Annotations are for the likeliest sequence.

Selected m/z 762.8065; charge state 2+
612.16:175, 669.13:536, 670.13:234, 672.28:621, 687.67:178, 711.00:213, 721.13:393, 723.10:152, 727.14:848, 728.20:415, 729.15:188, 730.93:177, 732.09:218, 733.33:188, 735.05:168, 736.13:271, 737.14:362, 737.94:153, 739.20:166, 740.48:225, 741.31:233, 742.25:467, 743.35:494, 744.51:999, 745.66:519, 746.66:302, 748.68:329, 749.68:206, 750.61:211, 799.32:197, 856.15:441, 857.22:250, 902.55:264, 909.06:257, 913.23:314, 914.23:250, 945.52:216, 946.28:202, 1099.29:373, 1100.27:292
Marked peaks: 672.28 is b10++; 669.13 is b5; 856.15 is y6; 1099.29 is b8; 913.23 is b7; 1100.27 is b8 M+1; 857.22 is y6 M+1; 670.13 is b5 M+1; 612.16 is y4
Ranking:
- (+57.02)-DHPDFPFWDEY | 0.30
- something else | 0.70
Neutral mass: 1523.598 Da

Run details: Experimental condition: material: liver. Proteins were cut into peptides with trypsin. Fragmentation method: CID. MS2 resolution: low (0.5 m/z tolerance).